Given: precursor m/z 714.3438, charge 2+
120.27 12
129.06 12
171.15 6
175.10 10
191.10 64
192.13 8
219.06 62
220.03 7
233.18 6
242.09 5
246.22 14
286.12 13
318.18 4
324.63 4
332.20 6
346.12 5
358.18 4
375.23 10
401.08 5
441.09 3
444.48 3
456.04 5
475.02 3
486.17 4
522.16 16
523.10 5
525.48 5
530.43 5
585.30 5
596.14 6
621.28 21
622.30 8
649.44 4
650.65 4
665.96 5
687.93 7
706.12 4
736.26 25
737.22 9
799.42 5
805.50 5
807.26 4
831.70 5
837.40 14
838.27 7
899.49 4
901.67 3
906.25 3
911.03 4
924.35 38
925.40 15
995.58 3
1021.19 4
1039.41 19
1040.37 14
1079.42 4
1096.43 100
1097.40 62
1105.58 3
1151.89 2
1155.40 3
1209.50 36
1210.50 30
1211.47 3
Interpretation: AFLGDSTDVFEAR
Certainty: high
Competing matches: none in contention
Calculated mass: 1426.6729 Da
Precursor mass error: +0.1 ppm
Matched intensity: 76%
Cleavages seen: 11 of 12
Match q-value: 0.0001
Neutral mass: 1426.673 Da
Peak identities: 175.10: y1, 191.10: a2, 219.06: b2, 246.22: y2, 332.20: b3, 358.18: y3-NH3, 375.23: y3, 486.17: b5-H2O, 522.16: y4, 523.10: y4 iso1, 621.28: y5, 622.30: y5 iso1, 736.26: y6, 737.22: y6 iso1, 807.26: b8, 837.40: y7, 838.27: y7 iso1, 924.35: y8, 925.40: y8 iso1, 1039.41: y9, 1040.37: y9 iso1, 1079.42: y10-NH3, 1096.43: y10, 1097.40: y10 iso1, 1209.50: y11, 1210.50: y11 iso1

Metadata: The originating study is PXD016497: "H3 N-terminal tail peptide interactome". Species sampled: Xenopus laevis. Conditions of this sample: material: egg extract; extract: biotinylated H3.3 N-terminal tail peptide pull-down, streptavidin beads. Proteins were subjected to digestion with trypsin. Spectra were acquired by HCD fragmentation; the instrument was Orbitrap Fusion. Low-resolution MS/MS; allow 0.5 m/z on fragment masses.